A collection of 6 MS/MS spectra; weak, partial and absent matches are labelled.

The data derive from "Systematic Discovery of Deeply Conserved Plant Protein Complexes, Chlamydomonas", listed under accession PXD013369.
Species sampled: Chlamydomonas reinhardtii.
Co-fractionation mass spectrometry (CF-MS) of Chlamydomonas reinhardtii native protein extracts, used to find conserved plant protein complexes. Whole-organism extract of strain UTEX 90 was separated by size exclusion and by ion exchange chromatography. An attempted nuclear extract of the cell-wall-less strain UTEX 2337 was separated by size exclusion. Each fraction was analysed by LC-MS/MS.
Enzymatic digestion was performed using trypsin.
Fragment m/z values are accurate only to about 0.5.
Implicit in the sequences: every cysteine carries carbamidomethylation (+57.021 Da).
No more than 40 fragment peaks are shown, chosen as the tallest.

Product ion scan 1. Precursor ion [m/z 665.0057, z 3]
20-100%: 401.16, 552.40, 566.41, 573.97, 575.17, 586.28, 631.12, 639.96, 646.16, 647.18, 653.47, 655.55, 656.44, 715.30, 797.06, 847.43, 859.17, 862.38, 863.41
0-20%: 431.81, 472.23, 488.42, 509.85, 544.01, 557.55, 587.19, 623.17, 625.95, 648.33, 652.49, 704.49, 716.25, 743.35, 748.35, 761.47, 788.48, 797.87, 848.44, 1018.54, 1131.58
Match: LYDKDLVGNLFENAPER
P(correct): 99%
Annotation:
| m/z | ion |
|---|---|
| 401.16 | y3 |
| 472.23 | y4 |
| 586.28 | y5 |
| 715.30 | y6 |
| 862.38 | y7 |
| 431.81 | y7 2+ |
| 488.42 | y8 2+ |
| 573.97 | y10 2+ |
| 623.17 | y11 2+ |
| 859.17 | y15 2+ |
| 748.35 | b6 |
| 847.43 | b7 |
| 1018.54 | b9 |
| 509.85 | b9 2+ |
| 1131.58 | b10 |
| 566.41 | b10 2+ |
| 639.96 | b11 2+ |
| 704.49 | b12 2+ |
| 761.47 | b13 2+ |
| 797.06 | b14 2+ |
| 587.19 | y5 13C |
| 716.25 | y6 13C |
| 848.44 | b7 13C |
| 863.41 | y7 13C |

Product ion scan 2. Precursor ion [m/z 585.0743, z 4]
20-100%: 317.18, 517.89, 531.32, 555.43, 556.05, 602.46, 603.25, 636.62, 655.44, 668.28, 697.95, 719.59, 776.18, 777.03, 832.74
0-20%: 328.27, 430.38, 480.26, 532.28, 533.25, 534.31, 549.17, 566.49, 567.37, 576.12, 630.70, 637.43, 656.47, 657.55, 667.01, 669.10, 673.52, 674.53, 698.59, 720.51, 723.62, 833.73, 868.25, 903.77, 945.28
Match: YGKPLQQEHDIQLLAATLAAR isolated at M+1
P(correct): 99%
Annotation:
| m/z | ion |
|---|---|
| 317.18 | y3 |
| 430.38 | y4 |
| 531.32 | y5 |
| 602.46 | y6 |
| 673.52 | y7 |
| 655.44 | b11 2+ |
| 719.59 | b12 2+ |
| 480.26 | b12 3+ |
| 776.18 | b13 2+ |
| 517.89 | b13 3+ |
| 832.74 | b14 2+ |
| 555.43 | b14 3+ |
| 868.25 | b15 2+ |
| 903.77 | b16 2+ |
| 636.62 | b17 3+ |
| 697.95 | b19 3+ |
| 945.28 | b17-H2O 2+ |
| 532.28 | y5 13C |

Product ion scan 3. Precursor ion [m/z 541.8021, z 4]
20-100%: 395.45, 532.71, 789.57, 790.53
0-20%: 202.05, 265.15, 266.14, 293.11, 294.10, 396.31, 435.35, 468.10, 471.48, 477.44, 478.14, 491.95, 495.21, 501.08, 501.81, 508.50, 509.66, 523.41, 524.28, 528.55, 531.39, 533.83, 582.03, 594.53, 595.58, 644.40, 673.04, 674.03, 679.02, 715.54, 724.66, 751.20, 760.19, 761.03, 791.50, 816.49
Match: KAGTKGTPITFLMTDNQIVK isolated at M+1
P(correct): 55%
Alternative assignments: something else 45%
Annotation:
| m/z | ion |
|---|---|
| 531.39 | y9 2+ |
| 644.40 | b7 |

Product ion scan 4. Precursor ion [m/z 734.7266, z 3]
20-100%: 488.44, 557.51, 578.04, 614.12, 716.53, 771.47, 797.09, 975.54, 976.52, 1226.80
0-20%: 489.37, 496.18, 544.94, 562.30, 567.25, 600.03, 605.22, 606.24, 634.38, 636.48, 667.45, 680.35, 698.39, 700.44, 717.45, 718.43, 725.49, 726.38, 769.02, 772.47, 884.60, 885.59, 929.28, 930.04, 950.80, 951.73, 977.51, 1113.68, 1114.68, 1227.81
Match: VINKVYGPIEIPCTGSQPTK isolated at M+1
P(correct): 90%
Annotation:
| m/z | ion |
|---|---|
| 718.43 | y7 |
| 975.54 | y9 |
| 488.44 | y9 2+ |
| 544.94 | y10 2+ |
| 1113.68 | b10 |
| 557.51 | b10 2+ |
| 1226.80 | b11 |
| 614.12 | b11 2+ |
| 700.44 | y7-H2O or b6-NH3 |
| 929.28 | b17 2+ or y17-H2O 2+ |
| 976.52 | y9 13C |
| 1114.68 | b10 13C |
| 1227.81 | b11 13C |

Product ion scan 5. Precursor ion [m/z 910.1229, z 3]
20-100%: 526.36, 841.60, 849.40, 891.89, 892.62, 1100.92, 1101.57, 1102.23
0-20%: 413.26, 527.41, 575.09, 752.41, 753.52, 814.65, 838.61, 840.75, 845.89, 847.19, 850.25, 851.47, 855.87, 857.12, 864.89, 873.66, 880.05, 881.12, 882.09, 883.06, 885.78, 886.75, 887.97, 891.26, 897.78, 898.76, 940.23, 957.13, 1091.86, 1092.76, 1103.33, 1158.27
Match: GLELIPSENFVSASVMEAVGSVM(+15.99)TNK isolated at M+3
P(correct): 45%
Alternative assignments: GLELIPSEN(+0.98)FVSASVMEAVGSVM(+15.99)TNK isolated at M+2 5%; something else 50%
Annotation (top candidate):
| m/z | ion |
|---|---|
| 752.41 | y7 |
| 1100.92 | y21 2+ |
| 413.26 | b4 |
| 526.36 | b5 |
| 527.41 | b5 13C |

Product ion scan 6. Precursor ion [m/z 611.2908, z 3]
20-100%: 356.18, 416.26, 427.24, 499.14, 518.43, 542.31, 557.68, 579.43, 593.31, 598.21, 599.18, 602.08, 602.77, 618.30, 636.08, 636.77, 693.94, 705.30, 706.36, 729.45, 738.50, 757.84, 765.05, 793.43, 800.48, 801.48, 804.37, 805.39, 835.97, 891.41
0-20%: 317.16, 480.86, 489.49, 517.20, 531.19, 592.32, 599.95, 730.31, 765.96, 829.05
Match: AAAAAADGGGAAAGTESDVAAR isolated at M+1
P(correct): 90%
Annotation:
| m/z | ion |
|---|---|
| 317.16 | y3 |
| 416.26 | y4 |
| 531.19 | y5 |
| 618.30 | y6 |
| 738.50 | y17 2+ |
| 356.18 | b5 |
| 427.24 | b6 |
| 542.31 | b7 |
| 599.18 | b8 |
| 757.84 | b19 2+ |
| 793.43 | b20 2+ |
| 829.05 | b21 2+ |
| 579.43 | y13-H2O 2+ |
| 800.48 | y19-H2O 2+ |